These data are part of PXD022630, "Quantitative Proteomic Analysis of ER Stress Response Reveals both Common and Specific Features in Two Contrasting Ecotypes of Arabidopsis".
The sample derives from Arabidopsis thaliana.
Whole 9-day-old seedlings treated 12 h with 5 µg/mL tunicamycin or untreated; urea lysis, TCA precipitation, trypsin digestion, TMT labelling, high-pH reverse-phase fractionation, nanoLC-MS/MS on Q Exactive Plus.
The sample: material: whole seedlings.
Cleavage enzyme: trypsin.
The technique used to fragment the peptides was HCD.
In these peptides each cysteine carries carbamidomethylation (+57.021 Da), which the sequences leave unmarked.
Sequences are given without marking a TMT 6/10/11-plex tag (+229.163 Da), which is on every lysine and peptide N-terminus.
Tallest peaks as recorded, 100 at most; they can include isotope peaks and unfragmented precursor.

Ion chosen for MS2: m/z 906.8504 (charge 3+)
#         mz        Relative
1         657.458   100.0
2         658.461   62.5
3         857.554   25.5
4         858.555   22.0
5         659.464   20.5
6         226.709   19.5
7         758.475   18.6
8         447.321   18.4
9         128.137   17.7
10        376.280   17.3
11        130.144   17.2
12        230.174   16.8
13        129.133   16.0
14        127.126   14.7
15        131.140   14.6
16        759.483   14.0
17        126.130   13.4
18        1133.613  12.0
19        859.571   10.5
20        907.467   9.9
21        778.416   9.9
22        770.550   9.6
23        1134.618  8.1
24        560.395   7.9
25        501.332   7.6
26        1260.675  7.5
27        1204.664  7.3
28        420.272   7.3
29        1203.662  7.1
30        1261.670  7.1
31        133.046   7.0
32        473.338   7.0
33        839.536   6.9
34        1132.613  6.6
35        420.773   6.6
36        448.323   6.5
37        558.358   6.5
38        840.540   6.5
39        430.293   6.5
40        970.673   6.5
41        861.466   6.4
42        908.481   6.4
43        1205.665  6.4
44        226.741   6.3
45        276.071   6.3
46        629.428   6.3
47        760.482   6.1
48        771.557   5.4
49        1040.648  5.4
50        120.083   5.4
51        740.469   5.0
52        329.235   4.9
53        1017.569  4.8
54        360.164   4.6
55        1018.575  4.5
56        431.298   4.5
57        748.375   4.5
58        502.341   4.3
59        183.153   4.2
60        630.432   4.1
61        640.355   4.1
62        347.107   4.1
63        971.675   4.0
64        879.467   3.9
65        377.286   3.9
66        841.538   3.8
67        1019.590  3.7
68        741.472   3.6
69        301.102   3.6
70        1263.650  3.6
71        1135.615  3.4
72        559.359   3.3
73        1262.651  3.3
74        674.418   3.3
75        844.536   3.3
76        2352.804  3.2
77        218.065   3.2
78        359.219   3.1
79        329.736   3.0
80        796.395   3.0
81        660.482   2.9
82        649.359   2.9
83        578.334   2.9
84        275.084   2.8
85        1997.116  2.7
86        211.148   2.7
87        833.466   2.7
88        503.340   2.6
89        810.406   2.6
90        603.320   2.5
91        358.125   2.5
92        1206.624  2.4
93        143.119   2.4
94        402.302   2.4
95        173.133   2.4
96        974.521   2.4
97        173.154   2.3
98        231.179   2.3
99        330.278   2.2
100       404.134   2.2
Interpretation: SLAGVTVCDAGCGTGLLSIPLAK [98%]
Mods: only the fixed ones
Elemental formula: C112[13C]8H206N28[15N]2O36S2
Error: +15.9 ppm
Bonds covered: 15 of 22
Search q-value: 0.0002
Protein match: Magnesium protoporphyrin IX methyltransferase, chloroplastic (CHLM, Q9SW18)
Position in protein: 142-164
Measured neutral mass: 2717.529 Da
Residues whose order the peaks leave open: S1-L2, V5-T6, C12-L16, L17-S18
Identified fragments: reporter at 126.130; reporter at 127.126; reporter at 128.137; reporter at 129.133; reporter at 130.144; reporter at 131.140; imm. C(cam) at 133.046; internal IP-CO at 183.153; internal IP at 211.148; internal GC at 218.065; cleaved tag at 230.174; cleaved tag isotope at 231.179; internal GCG at 275.084; internal CD at 276.071; y4 2+ at 329.235; y4 2+ isotope at 329.736; internal CDA at 347.107; y1 at 376.280; y1 isotope at 377.286; a2 at 402.302; internal CDAG at 404.134; b2 at 430.293; y2 at 447.321; y2 isotope at 448.323; a3 at 473.338; b3 at 501.332; b3 isotope at 502.341; b3 2nd isotope at 503.340; b4 at 558.358; b4 isotope at 559.359; y3 at 560.395; y4 at 657.458; y4 isotope at 658.461; y4 2nd isotope at 659.464; b6-H2O at 740.469; b6-H2O isotope at 741.472; b6 at 758.475; b6 isotope at 759.483; b6 2nd isotope at 760.482; y5 at 770.550; y5 isotope at 771.557; b7-H2O at 839.536; b7-H2O isotope at 840.540; b7-H2O 2nd isotope at 841.538; b7 at 857.554; b7 isotope at 858.555; b7 2nd isotope at 859.571; y7 at 970.673; y7 isotope at 971.675; b8 at 1017.569; b8 isotope at 1018.575; b8 2nd isotope at 1019.590; b9 at 1132.613; b10 at 1203.662; b10 isotope at 1204.664; b10 2nd isotope at 1205.665; b11 at 1260.675; b11 isotope at 1261.670